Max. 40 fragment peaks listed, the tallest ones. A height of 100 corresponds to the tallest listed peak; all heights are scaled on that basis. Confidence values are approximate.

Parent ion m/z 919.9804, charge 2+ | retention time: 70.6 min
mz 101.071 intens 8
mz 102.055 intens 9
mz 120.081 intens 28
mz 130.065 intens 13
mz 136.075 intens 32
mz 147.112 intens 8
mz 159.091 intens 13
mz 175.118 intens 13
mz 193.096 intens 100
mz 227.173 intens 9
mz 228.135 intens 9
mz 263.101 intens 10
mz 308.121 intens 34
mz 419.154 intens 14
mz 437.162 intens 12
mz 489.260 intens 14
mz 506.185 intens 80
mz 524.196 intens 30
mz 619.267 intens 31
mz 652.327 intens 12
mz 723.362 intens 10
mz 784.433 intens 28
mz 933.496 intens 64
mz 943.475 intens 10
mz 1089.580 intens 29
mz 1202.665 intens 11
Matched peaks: a1 at 193.096; b4-18 at 506.185; y8 at 933.496; b2 at 308.121; imm Y at 136.075; b5-18 at 619.267; b4 at 524.196; y10 at 1089.580; b3-18 at 419.154; y4 at 489.260; y5 at 652.327; b3 at 437.162; y11 at 1202.665; y6 at 723.362; imm E at 102.055; internal LL at 227.173; y1 at 147.112
Putative peptide: (cam)-YSESLLGVPIAYDNIK (likely, 70%)

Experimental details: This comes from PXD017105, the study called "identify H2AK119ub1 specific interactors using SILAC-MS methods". Origin (species): Homo sapiens. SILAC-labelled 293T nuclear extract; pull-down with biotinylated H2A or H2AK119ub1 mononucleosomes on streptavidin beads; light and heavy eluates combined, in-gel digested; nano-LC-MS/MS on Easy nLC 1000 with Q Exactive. Conditions of this sample: strain: HEK293T; material: nuclear extract pull-down; extract: mononucleosome pull-down, in-gel digest; bait: H2AK119ub1 mononucleosome and unmodified H2A mononucleosome mixed. Digested with trypsin. Instrument: Q Exactive, HCD.